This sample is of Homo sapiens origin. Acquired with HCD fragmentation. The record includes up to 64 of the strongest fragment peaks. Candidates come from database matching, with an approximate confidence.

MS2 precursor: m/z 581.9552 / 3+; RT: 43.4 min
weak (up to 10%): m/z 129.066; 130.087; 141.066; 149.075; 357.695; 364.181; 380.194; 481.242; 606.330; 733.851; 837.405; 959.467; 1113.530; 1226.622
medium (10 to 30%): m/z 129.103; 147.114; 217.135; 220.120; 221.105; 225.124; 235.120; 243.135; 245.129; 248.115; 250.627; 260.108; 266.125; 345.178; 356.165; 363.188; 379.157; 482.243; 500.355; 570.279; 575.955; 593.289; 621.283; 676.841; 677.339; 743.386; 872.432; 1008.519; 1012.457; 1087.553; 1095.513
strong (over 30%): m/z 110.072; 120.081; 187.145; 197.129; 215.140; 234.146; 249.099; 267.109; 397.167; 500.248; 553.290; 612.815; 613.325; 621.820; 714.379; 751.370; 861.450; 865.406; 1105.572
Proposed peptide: ELMQHPFFTLHESK, 0.99
Modifications: none | Molecular formula: C80H118N20O22S | Share of listed intensity explained: 76% | Protein: Dual specificity mitogen-activated protein kinase kinase 6 (MAP2K6, P52564) | Measured neutral mass: 1742.844 Da | Residues the ladder does not order: E1-L2, M3-Q4, T9-L10
Fragment annotation:
147.114	y1
234.146	y2
363.188	y3
500.248	y4
250.627	y4++
714.379	y6
357.695	y6++
861.450	y7
1008.519	y8
1105.572	y9
553.290	y9++
621.820	y10++
751.370	y12++
243.135	b2
129.103	y1-H2O
130.087	y1-NH3
345.178	y3-H2O
1087.553	y9-H2O
612.815	y10-H2O++
676.841	y11-H2O++
677.339	y11-NH3++
225.124	b2-H2O
356.165	b3-H2O
621.283	b5-H2O
865.406	b7-H2O
1113.530	b9-H2O
215.140	a2
575.955	precursor-H2O+++
872.432	precursor++
217.135	PF-CO internal
235.120	HP internal
245.129	PF internal
249.099	HE-H2O internal
260.108	MQ internal
266.125	QH internal
267.109	HE internal
380.194	LHE internal
397.167	MQH internal
481.242	TLHE internal
606.330	PFFTL internal
743.386	PFFTLH internal
110.072	imm H
120.081	imm F